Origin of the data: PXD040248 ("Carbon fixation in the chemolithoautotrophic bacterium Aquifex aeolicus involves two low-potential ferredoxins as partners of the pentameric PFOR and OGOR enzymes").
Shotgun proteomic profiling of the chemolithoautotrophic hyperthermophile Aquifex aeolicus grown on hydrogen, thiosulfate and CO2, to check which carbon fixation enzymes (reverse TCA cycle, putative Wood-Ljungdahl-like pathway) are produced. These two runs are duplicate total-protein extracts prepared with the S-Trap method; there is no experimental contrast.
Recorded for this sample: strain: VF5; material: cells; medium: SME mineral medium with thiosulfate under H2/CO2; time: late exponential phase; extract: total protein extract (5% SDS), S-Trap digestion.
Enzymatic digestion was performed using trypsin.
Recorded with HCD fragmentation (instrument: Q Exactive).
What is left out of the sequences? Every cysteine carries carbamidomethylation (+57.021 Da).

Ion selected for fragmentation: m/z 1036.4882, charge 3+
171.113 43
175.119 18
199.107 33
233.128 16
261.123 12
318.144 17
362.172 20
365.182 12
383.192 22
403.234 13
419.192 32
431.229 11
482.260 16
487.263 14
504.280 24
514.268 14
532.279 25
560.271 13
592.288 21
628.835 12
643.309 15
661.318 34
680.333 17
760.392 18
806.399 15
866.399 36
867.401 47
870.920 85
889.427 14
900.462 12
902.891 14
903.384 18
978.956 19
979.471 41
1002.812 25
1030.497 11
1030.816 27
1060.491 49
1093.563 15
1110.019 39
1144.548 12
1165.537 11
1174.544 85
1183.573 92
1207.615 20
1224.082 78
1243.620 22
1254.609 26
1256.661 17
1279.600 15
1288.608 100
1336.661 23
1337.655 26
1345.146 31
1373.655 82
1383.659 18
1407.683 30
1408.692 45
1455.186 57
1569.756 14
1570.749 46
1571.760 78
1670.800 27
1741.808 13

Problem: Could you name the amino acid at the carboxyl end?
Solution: R (arginine).

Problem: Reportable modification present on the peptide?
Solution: Modifications to report: none.

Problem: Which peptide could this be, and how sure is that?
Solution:
#1 TPYGLEVEVYTDERPDVFFFSENPTR, probability 99%

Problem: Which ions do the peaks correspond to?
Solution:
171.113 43 a2
175.119 18 y1
199.107 33 b2
233.128 16 internal PY-CO
261.123 12 internal PY
318.144 17 internal PYG
362.172 20 b3
365.182 12 ?
383.192 22 ?
403.234 13 ?
419.192 32 b4
431.229 11 internal PYGL
482.260 16 ?
487.263 14 y4
504.280 24 a5
514.268 14 b5-H2O
532.279 25 b5
560.271 13 internal PYGLE
592.288 21 ?
628.835 12 ?
643.309 15 b6-H2O
661.318 34 b6
680.333 17 ?
760.392 18 b7
806.399 15 y13^2+
866.399 36 ?
867.401 47 ?
870.920 85 y14^2+
889.427 14 b8
900.462 12 ?
902.891 14 ?
903.384 18 ?
978.956 19 y16^2+
979.471 41 y8-H2O
1002.812 25 y25^3+
1030.497 11 p-H2O^3+
1030.816 27 p-NH3^3+
1060.491 49 y17^2+
1093.563 15 ?
1110.019 39 y18^2+
1144.548 12 y9
1165.537 11 y19-H2O^2+
1174.544 85 y19^2+
1183.573 92 ?
1207.615 20 ?
1224.082 78 y20^2+
1243.620 22 y10
1254.609 26 ?
1256.661 17 ?
1279.600 15 y21-H2O^2+
1288.608 100 y21^2+
1336.661 23 ?
1337.655 26 ?
1345.146 31 y22^2+
1373.655 82 y23^2+
1383.659 18 ?
1407.683 30 ?
1408.692 45 ?
1455.186 57 y24^2+
1569.756 14 ?
1570.749 46 ?
1571.760 78 ?
1670.800 27 ?
1741.808 13 ?